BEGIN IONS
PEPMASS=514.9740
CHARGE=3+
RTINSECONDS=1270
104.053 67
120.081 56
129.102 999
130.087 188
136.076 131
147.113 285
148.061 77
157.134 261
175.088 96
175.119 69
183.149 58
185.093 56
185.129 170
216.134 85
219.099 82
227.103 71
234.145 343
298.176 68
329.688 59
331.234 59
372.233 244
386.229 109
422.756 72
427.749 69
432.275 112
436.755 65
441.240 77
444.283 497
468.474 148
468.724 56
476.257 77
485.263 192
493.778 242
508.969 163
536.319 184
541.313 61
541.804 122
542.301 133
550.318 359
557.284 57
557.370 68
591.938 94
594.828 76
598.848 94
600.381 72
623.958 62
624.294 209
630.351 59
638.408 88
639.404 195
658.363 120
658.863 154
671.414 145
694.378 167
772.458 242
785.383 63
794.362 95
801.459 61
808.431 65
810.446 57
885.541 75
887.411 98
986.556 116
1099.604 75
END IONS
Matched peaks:
ion	m/z
y1 +K	147.11
y2 +S	234.15
y4 +PI	444.28
y5 +I	557.37
y6 +N	671.41
y7 +T	772.46
y8 +L	885.54
b3 +RFK	432.28
b5 +PE	658.36
b5(2+)	329.69
b6(2+) +L	386.23
b7(2+) +T	436.76
b8 +N	986.56
b8(2+)	493.78
b9(2+) +I	550.32
b10(2+) +P	598.85
y1-18	129.10
y1-17	130.09
y2-18	216.13
b7-18(2+)	427.75
b8-17(2+)	485.26
b9-18(2+)	541.31
b9-17(2+)	541.80
prec-18(3+)	508.97
int. PE	227.10
int. PIS	298.18
F immonium	120.08
b9-17(2+) iso1	542.30
Rank 1: RFKPELTNIPISK
Probability correct: 99%
Elemental formula: C71H119N19O19; Theoretical neutral mass: 1541.8930 Da; Error: +4.7 ppm; Explained intensity: 58%; Backbone bonds with an ion: 9 of 12; Taxon: Methanococcus maripaludis; Stretches of unproven order: R1-K3, P4-E5

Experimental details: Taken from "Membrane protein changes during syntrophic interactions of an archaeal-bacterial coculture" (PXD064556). The study covers Nitratidesulfovibrio vulgaris str. Hildenborough and Methanococcus maripaludis S2. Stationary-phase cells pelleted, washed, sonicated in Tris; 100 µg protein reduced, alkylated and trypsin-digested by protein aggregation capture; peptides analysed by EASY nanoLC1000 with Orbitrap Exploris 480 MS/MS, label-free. The sample: treatment: monoculture; material: whole cells; medium: CCMA medium, anaerobic, 37 °C; time: stationary phase. enzyme=trypsin. Run on Orbitrap Exploris 480, fragmented with HCD.